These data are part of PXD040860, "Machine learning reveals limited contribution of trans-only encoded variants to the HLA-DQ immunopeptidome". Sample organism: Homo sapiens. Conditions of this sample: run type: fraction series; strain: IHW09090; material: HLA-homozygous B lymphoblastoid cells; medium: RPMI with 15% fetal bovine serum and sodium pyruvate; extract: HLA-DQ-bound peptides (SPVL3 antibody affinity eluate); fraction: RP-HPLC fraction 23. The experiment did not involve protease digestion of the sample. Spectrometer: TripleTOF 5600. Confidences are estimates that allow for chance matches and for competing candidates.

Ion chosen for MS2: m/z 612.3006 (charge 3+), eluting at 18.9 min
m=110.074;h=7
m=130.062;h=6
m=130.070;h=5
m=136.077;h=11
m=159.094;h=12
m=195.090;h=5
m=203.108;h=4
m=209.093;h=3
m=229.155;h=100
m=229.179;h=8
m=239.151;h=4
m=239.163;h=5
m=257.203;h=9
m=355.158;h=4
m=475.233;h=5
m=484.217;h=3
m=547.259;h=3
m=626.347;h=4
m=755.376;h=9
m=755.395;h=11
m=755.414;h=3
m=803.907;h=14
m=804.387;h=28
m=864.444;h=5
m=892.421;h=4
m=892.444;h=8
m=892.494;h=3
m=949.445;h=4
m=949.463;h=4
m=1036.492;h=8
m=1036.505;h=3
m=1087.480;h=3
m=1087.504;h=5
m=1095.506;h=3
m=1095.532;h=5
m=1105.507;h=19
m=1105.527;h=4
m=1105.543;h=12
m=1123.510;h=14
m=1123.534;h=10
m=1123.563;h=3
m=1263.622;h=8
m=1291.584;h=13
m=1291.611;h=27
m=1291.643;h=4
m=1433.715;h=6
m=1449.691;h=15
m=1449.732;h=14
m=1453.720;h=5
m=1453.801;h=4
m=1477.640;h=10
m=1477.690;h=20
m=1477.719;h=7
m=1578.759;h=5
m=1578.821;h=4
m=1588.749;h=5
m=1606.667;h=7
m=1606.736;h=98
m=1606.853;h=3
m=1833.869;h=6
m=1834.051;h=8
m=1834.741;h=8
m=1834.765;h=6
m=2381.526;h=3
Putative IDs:
1) VPRSWEHGSSPAWEPL, probability 99%
Theoretical neutral mass: 1833.8798 Da
Error: +0.1 ppm
Bond coverage: 9 of 15
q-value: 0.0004
From protein: 5'-3' exonuclease PLD4 (PLD4, Q96BZ4)
Species: Homo sapiens
Ion assignments:
229.16	y2
626.35	b5
755.38	b6
892.44	b7
949.46	b8
475.23	b8^2+
1036.49	b9
1123.53	b10
1291.61	b12
1477.69	b13
1606.74	b14
1105.53	b10-18
1588.75	b14-18
864.44	a7
1095.53	a10
1263.62	a12
1449.69	a13
484.22	int. PAWE
110.07	H immonium
159.09	W immonium